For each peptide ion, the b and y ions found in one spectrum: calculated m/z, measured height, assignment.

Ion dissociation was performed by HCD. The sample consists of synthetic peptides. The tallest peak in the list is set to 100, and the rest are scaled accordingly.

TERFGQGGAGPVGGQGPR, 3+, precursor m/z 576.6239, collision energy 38
-----
175.119|3 y1
231.098|2 b2
272.172|3 y2
329.193|6 y3
384.212|11 y8++
387.199|4 b3
412.722|1 y9++
417.199|2 b8++
457.252|3 y4
514.273|14 y5
534.267|1 b4
571.295|100 y6
591.289|3 b5
670.363|37 y7
719.347|5 b6
749.387|3 y16++
767.416|33 y8
776.369|4 b7
777.376|1 b17++
824.437|19 y9
833.390|19 b8
895.474|3 y10
904.427|7 b9
952.496|2 y11
961.449|29 b10
1009.517|2 y12
-----

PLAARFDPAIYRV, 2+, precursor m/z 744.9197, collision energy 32
-----
211.144|6 b2
274.187|1 y2
282.181|6 b3
353.218|1 b4
437.251|2 y3
470.256|5 b9++
509.319|4 b5
526.798|3 b10++
639.851|1 y11++
686.380|10 b12++
718.425|98 y6
771.415|100 b7
939.505|6 b9
980.520|4 y8
1052.589|7 b10
1215.652|2 b11
-----

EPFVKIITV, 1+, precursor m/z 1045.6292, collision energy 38
-----
227.103|52 b2
332.218|7 y3
374.171|100 b3
473.239|75 b4
573.397|17 y5
601.334|18 b5
714.419|75 b6
-----